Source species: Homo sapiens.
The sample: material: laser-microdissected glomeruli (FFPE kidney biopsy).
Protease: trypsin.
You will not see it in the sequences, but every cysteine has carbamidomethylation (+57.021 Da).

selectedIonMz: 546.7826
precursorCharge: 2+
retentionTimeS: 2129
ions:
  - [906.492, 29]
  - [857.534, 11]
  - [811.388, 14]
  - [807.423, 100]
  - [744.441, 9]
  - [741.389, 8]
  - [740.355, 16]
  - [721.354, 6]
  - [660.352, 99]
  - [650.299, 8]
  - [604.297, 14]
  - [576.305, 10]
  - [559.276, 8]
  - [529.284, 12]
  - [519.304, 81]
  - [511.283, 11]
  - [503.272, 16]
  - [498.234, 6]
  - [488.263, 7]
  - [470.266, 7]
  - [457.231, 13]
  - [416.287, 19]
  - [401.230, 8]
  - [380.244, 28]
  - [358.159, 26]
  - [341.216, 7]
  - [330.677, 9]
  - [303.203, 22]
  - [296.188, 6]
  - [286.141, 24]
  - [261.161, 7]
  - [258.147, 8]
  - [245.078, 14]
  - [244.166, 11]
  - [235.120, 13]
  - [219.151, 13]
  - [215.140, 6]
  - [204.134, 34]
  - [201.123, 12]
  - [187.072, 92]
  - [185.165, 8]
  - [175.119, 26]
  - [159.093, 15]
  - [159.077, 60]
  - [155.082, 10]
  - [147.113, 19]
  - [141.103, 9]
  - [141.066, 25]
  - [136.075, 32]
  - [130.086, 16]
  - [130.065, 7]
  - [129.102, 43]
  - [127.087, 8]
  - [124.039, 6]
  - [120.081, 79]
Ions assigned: {"y1": 147.11, "y2": 204.13, "y3": 303.20, "y4": 416.29, "y6": 660.35, "y6^2+": 330.68, "y7": 807.42, "y8": 906.49, "b2": 187.07, "b3": 286.14, "y1-H2O": 129.10, "y1-NH3": 130.09, "a2": 159.08, "a3": 258.15, "N(deam)E internal": 245.08, "N(deam)EL internal": 358.16, "N(deam)ELV internal": 457.23, "imm F": 120.08}
Call: GEVFN(deam)ELVGK, probability 95%
Mods: deamidation on N5; Formula: C49H77N11O17; Error: +0.7 ppm; Matched intensity: 58%; Cleavages seen: 7 of 9; From protein: Integrin beta-1 (ITGB1, P05556); Residues: 229-238; Species: Homo sapiens; Residues whose order the peaks leave open: G1-E2, N5-E6